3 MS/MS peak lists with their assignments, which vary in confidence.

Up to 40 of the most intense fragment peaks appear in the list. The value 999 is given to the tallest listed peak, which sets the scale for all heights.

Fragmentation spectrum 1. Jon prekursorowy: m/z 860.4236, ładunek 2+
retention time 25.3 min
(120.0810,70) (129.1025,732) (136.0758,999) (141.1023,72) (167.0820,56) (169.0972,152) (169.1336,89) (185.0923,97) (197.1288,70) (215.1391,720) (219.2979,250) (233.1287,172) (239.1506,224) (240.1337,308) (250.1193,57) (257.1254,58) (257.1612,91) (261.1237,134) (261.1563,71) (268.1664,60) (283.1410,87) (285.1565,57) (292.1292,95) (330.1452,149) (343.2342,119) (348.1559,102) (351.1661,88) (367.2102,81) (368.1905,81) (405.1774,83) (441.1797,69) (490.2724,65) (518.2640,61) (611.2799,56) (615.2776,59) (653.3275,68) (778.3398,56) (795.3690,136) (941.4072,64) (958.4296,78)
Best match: YPSYGLNYYQQKPV [0.90]
Mods: none | Mass error: +1.3 ppm | Bond coverage: 6 of 13 | Observed mass: 1718.833 Da
Identified fragments: y2+ 215.14 | y3+ 343.23 | b2+ 261.12 | b3+ 348.16 | b7+ 795.37 | b8+ 958.43 | y2-H2O+ 197.13 | b3-H2O+ 330.15 | b7-NH3+ 778.34 | b8-NH3+ 941.41 | a2+ 233.13 | int(PS-H2O) 167.08 | int(PS) 185.09 | int(QQ) 257.13 | int(QK) 257.16 | int(GLN) 285.16 | int(YQ) 292.13 | int(PSYG) 405.18 | int(NYY) 441.18 | int(PSYGL) 518.26 | immonium Y 136.08

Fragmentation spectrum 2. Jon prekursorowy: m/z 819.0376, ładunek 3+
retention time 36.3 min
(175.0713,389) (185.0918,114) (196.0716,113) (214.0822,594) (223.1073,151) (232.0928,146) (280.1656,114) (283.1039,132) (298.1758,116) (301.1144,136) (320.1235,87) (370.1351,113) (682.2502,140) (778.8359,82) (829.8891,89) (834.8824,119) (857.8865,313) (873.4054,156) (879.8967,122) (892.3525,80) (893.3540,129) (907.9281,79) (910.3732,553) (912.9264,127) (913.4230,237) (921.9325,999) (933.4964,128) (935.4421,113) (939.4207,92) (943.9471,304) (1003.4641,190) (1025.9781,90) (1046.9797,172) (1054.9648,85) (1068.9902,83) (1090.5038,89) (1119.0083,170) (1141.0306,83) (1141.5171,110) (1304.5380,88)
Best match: none found
Observed mass: 2454.091 Da

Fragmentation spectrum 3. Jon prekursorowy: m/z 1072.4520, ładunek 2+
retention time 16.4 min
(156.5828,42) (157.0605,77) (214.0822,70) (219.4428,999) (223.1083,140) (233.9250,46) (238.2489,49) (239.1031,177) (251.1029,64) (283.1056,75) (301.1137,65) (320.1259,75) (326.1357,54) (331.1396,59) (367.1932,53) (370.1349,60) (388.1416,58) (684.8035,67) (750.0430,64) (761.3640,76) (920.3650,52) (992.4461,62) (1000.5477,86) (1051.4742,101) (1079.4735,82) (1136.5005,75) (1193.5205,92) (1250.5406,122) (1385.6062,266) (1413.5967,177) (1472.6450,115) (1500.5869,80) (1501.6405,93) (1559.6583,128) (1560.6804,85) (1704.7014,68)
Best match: AAFGGSGGRGSSSGGGYSSGSSSYG [0.90]
Mods: none | Mass error: +2.6 ppm | Bond coverage: 9 of 24 | Observed mass: 2142.889 Da
Identified fragments: y2+ 239.10 | y3+ 326.14 | b9+ 761.36 | b12+ 992.45 | b13+ 1079.47 | b14+ 1136.50 | b15+ 1193.52 | b16+ 1250.54 | b17+ 1413.60 | a17+ 1385.61

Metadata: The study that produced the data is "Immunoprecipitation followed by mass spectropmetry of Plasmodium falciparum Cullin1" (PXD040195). Sample organism: Plasmodium falciparum 3D7. Sample details: material: parasite lysate (asexual erythrocytic stages); genotype: PfCullin-1 GFP knock-in; treatment: GFP-Trap immunoprecipitation; time: asynchronous culture; medium: RPMI 1640-albumax with human erythrocytes; extract: GFP-Trap eluate, in-gel tryptic digest. The proteins were cleaved with trypsin. Instrument = Q Exactive HF; fragmentation = HCD.